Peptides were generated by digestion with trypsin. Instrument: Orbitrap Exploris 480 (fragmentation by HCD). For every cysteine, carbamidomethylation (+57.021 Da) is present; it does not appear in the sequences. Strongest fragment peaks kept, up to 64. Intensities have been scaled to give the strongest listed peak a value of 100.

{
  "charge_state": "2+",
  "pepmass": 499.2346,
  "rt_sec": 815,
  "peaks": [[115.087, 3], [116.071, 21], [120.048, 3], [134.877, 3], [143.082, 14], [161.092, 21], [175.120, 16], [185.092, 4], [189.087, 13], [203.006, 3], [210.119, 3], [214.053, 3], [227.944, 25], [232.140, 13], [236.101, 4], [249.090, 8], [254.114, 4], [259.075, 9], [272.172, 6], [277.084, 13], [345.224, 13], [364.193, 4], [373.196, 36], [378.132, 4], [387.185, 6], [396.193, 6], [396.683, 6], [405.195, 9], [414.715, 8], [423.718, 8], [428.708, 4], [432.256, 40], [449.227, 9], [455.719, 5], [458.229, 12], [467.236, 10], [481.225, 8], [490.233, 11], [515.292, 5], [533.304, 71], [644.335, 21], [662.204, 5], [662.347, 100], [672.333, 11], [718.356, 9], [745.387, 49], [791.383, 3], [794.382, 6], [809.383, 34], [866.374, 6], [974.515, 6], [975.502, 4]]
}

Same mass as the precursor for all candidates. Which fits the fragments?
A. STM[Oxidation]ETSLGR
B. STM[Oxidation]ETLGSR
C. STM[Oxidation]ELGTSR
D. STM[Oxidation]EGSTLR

Answer: A
Counting the matched b and y ions gives 10 for A, 8 for B, 7 for C and 7 for D.

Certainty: firm
Peak labels:
161.092 a2
175.120 y1
189.087 b2
232.140 y2
249.090 internal TM[Oxidation]
259.075 internal M[Oxidation]E-H2O
277.084 internal M[Oxidation]E
345.224 y3
373.196 y7-CH4SO^2+
378.132 internal TM[Oxidation]E
396.193 y7-H2O^2+
396.683 y7-NH3^2+
405.195 y7^2+
423.718 y8-CH4SO^2+
432.256 y4
455.719 y8^2+
467.236 prec-CH4SO^2+
490.233 prec-H2O^2+
515.292 y5-H2O
533.304 y5
644.335 y6-H2O
662.347 y6
745.387 y7-CH4SO
809.383 y7